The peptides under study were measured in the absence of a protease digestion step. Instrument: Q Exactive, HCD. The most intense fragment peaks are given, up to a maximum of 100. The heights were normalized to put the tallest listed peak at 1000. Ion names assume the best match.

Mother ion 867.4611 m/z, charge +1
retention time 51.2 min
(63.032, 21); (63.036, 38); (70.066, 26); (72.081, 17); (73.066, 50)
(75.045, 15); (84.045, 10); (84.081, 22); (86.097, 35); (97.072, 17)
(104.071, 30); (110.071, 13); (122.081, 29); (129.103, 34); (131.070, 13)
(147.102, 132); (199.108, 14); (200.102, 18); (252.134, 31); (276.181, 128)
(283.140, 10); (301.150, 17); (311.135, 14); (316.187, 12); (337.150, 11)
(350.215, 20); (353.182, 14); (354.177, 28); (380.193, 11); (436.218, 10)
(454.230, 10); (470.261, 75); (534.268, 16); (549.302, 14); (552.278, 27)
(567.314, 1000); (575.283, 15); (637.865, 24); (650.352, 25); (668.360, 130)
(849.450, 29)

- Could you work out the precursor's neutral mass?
  The calculation (m/z − 1.00728) × 1 returns 866.454 Da.

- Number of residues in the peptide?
  The peptide has 9 residues.

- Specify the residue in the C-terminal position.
  Leucine or isoleucine, symbol L/I.

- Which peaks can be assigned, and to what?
  316.187: y3 +PSL | 470.261: y5 +PG | 567.314: y6 +P | 668.360: y7 +T | 200.102: b2 +AQ | 301.150: b3 +T | 552.278: b6 +PPG | 549.302: y6-H2O | 650.352: y7-H2O | 380.193: b4-H2O | 534.268: b6-H2O | 849.450: prec-H2O | 199.108: int(TP) | 252.134: int(PPG) | 353.182: int(TPPG) | 436.218: int(PPGPS) | 70.066: immonium P | 84.045: immonium Q-NH3 | 86.097: immonium L/I

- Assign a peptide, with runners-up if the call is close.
  AQTPPGPSL
Confidence in the match: almost certain, 98%

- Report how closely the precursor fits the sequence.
  Expected m/z 867.4571; deviation +4.7 ppm.

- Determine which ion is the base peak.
  Assignment for m/z 567.314: y6, i.e. the last 6 residues (PPGPSL), charge 1+.

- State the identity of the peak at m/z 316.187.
  The ion observed at m/z 316.187 is y3. It represents the last 3 residues (PSL), charge 1+.